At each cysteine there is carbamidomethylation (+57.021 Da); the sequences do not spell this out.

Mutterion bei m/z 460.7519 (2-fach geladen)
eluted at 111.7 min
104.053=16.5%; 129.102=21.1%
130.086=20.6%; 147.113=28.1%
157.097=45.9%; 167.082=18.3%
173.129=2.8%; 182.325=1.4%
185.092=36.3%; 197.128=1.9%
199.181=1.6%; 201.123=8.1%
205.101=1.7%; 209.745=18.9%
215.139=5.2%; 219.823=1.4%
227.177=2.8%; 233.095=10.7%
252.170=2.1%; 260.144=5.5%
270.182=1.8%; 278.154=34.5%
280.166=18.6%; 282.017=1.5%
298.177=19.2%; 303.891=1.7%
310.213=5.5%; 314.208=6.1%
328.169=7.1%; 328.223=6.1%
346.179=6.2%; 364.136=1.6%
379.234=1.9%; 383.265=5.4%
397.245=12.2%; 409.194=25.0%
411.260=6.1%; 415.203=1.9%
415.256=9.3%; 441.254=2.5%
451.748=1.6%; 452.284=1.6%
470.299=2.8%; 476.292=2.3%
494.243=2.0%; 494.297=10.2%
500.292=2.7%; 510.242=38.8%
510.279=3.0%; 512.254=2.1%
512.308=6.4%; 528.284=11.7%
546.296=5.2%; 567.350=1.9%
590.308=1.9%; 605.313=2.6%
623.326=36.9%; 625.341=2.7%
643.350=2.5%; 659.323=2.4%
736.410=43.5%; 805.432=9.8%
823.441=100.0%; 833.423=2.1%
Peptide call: PSLLTMMK
ID confidence: 99%
Mods: none; Elemental formula: C40H73N9O11S2; Precursor error: +2.3 ppm; Order not shown by the fragments: none
Peak annotations:
  147.113 y1 +K
  278.154 y2 +M
  409.194 y3 +M
  510.242 y4 +T
  623.326 y5 +L
  736.410 y6 +L
  823.441 y7 +S
  185.092 b2 +PS
  298.177 b3 +L
  411.260 b4 +L
  512.308 b5 +T
  643.350 b6 +M
  129.102 y1-H2O
  130.086 y1-NH3
  260.144 y2-H2O
  605.313 y5-H2O
  805.432 y7-H2O
  167.082 b2-H2O
  280.166 b3-H2O
  494.297 b5-H2O
  625.341 b6-H2O
  157.097 a2
  270.182 a3
  383.265 a4
  451.748 parent-H2O++
  173.129 int. SL-CO
  197.128 int. LT-H2O
  199.181 int. LL-CO
  201.123 int. SL
  205.101 int. TM-CO
  215.139 int. LT
  227.177 int. LL
  233.095 int. TM
  310.213 int. LLT-H2O
  314.208 int. SLL
  328.169 int. LTM-H2O
  328.223 int. LLT
  346.179 int. LTM
  364.136 int. TMM
  415.256 int. SLLT
  104.053 immonium M

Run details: The material is from Homo sapiens. Experimental condition: material: stimulated saliva; extract: LysC and trypsin digest; method: nano-LC C18 reversed phase, Q Exactive HF, top12 DDA HCD. Digestion protease: trypsin. For these spectra the fragmentation method was HCD.